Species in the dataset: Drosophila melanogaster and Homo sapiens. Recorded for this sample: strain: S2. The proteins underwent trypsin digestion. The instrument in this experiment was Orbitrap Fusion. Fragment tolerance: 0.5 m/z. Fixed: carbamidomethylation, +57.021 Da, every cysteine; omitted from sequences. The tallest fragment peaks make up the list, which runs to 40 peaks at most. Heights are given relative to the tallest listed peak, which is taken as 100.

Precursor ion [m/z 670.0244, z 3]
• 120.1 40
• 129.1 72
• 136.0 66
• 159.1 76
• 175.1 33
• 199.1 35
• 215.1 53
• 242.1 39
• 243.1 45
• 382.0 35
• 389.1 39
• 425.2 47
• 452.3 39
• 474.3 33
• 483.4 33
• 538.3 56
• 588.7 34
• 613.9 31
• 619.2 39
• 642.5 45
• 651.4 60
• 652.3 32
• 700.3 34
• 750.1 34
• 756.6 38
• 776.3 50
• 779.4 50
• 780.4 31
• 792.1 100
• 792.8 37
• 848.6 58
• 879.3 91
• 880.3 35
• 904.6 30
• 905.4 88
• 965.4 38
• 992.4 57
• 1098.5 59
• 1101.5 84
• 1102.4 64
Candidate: MLHQTFN(+0.98)GIWQLLHIR
Certainty: 90%
Mods: deamidation on N7
Formula: C93H142N26O22S
Calculated mass: 2007.0513 Da
Precursor mass error: +0.0 ppm
Share of listed intensity explained: 32%
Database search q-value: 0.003
Organism: Drosophila melanogaster
Neutral mass: 2007.051 Da
Order not shown by the fragments: M1-L2, T5-I9, H14-I15
Fragment ions:
159.1: W immonium
651.4: y5
538.3: y4
779.4: y6
425.2: y3
120.1: F immonium
965.4: y7
792.8: b13++
382.0: b3
750.1: y12++
588.7: y14+++
175.1: y1
483.4: y7++
652.3: y5 M+1
780.4: y6 M+1